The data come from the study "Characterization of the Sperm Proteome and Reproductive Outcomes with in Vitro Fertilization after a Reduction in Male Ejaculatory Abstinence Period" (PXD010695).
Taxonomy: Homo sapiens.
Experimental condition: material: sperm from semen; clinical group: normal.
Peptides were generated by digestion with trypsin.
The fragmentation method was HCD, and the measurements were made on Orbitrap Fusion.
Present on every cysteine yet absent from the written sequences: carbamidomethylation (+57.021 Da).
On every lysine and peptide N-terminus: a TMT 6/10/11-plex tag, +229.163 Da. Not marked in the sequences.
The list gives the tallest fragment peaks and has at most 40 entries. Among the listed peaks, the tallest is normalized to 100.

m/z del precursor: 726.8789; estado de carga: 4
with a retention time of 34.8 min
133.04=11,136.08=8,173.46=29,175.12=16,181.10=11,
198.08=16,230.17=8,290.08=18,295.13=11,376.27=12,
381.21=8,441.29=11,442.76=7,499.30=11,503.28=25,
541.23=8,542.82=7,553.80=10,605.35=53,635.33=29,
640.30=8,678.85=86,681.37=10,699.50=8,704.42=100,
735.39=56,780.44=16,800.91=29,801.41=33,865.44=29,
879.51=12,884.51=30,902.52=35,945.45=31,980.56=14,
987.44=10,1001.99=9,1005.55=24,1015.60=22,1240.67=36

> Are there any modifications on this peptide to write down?
No reportable modification.

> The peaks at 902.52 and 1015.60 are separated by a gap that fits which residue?
Gap 113.08: leucine or isoleucine (L/I), residue mass 113.08.

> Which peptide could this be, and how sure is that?
- FIDVPTLCEMLSYTPSSSKDR (prob. 0.99)

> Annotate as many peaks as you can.
133.04 -> imm(C(cam)), 136.08 -> imm(Y), 175.12 -> y1, 230.17 -> intact tag, 290.08 -> int CE, 503.28 -> y7 2+, 553.80 -> y8 2+, 605.35 -> b3, 635.33 -> y9 2+, 678.85 -> y10 2+, 704.42 -> b4, 735.39 -> y11 2+, 800.91 -> y12 2+, 801.41 -> y12 2+ isotope, 865.44 -> y13 2+, 884.51 -> b6-H2O, 902.52 -> b6, 945.45 -> y14 2+, 1001.99 -> y15 2+, 1005.55 -> y7, 1015.60 -> b7

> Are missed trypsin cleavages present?
Yes: after K19 (1 in all).